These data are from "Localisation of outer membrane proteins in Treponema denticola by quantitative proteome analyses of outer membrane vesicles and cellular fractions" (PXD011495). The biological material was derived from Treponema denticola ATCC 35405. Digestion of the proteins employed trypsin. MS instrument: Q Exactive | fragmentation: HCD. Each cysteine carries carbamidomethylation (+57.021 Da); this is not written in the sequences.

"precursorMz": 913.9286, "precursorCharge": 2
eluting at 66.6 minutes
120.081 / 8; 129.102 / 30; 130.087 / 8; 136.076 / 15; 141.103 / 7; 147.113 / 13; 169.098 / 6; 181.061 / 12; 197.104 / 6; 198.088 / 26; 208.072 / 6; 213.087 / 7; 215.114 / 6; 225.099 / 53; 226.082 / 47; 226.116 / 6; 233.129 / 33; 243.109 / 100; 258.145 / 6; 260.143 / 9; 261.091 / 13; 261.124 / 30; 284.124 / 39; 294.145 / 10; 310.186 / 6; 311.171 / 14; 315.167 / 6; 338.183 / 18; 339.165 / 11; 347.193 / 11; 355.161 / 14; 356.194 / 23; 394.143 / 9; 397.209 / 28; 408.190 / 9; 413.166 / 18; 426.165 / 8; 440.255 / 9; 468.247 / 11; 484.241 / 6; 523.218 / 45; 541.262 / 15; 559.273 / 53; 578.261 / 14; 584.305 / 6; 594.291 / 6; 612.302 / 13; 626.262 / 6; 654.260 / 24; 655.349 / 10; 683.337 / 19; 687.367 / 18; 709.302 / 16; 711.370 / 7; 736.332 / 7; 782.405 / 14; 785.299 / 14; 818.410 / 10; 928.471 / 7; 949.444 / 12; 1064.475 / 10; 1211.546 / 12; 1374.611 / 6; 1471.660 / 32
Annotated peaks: y1+ +K = 147.113; y3+ +AE = 347.193; y5+ +PD = 559.273; y6+ +K = 687.367; y7+ +M = 818.410; y8+ +M = 949.444; y9+ +D = 1064.475; y10+ +F = 1211.546; y11+ +Y = 1374.611; y12+ +P = 1471.660; y12++ = 736.332; b2+ +QN = 243.109; b3+ +I = 356.194; y1-H2O+ = 129.102; y1-NH3+ = 130.087; y2-H2O+ = 258.145; y5-H2O+ = 541.262; b2-H2O+ = 225.099; b2-NH3+ = 226.082; b3-H2O+ = 338.183; b3-NH3+ = 339.165; a2+ = 215.114; internal PD = 213.087; internal PY-CO = 233.129; internal MK = 260.143; internal PY = 261.124; internal PDA = 284.124; internal FDM = 394.143; internal PYF = 408.190; internal PDAE = 413.166; internal YFD = 426.165; internal PYFD = 523.218; internal PYFDM = 654.260; internal PYFDMM = 785.299; F immonium = 120.081; Y immonium = 136.076
Proposed sequence: QNIPYFDMMKPDAEK
Certainty: 99%
Share of listed intensity explained: 72%; Cleavages seen: 11 of 14; Protein match: Iron compound ABC transporter, periplasmic iron compound-binding protein, putative (TDE_2234, Q73KI4); Protein positions: 89-103; Species: Treponema denticola; Precursor neutral mass: 1825.843 Da